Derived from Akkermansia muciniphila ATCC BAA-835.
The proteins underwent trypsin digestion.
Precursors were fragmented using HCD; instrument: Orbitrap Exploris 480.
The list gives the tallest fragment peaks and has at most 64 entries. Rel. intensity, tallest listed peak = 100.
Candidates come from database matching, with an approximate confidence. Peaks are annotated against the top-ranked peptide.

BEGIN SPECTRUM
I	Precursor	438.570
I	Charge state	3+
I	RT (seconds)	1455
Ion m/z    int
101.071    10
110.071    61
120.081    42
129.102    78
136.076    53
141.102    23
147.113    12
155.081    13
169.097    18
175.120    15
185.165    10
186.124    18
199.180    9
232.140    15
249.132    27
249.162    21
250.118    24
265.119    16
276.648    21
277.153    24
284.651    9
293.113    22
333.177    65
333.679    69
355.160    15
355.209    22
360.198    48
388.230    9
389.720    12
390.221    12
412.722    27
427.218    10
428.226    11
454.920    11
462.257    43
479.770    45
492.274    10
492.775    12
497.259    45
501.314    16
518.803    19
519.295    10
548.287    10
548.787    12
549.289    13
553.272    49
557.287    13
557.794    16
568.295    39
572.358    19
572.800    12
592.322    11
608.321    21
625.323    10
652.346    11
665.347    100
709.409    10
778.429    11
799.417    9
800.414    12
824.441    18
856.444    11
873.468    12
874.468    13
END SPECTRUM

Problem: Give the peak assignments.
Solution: 110.071 -> imm(H); 136.076 -> imm(Y); 175.120 -> y1; 250.118 -> a2; 355.209 -> y6++; 388.230 -> y3; 412.722 -> y7++; 462.257 -> y8++; 501.314 -> y4; 518.803 -> y9++; 572.358 -> y5; 709.409 -> y6; 824.441 -> y7

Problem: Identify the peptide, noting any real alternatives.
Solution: NYIVDHALNVR, 99%
Further peaks fit a co-eluting peptide: QAVRDVFGKEYLLPAHQGR/5 at m/z 437.64, with 232.140 -> y2; 360.198 -> y3; 497.259 -> y4; 568.295 -> y5; 665.347 -> y6; 778.429 -> y7